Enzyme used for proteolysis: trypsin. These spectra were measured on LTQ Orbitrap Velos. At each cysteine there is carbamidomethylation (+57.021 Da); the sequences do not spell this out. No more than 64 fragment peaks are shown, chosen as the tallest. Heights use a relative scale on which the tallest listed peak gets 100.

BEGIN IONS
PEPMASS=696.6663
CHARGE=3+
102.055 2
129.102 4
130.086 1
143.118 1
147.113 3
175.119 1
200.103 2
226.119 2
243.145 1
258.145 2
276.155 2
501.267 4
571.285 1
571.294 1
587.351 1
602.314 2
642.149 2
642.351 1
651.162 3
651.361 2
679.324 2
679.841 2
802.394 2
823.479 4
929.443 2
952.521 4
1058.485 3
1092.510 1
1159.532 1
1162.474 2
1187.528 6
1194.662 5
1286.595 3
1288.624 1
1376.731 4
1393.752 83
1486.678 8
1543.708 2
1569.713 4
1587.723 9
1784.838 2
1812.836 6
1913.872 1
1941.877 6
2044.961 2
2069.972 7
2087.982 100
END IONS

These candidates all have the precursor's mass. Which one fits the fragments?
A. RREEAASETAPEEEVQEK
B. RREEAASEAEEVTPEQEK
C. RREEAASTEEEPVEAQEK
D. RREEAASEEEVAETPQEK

Candidate D. Counting the matched b and y ions gives 8 for A, 8 for B, 9 for C and 15 for D.

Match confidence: 0.99
What each peak is:
102.055 E immonium
129.102 y1-H2O
130.086 y1-NH3
147.113 y1
258.145 y2-H2O
276.155 y2
501.267 y4
571.294 b4
602.314 y5
679.324 b12^2+
802.394 y7
929.443 b8
1058.485 b9
1159.532 a10
1187.528 b10
1286.595 b11
1486.678 b13
1569.713 b14-H2O
1587.723 b14
1784.838 a16
1812.836 b16
1913.872 y17-H2O
1941.877 b17
2087.982 precursor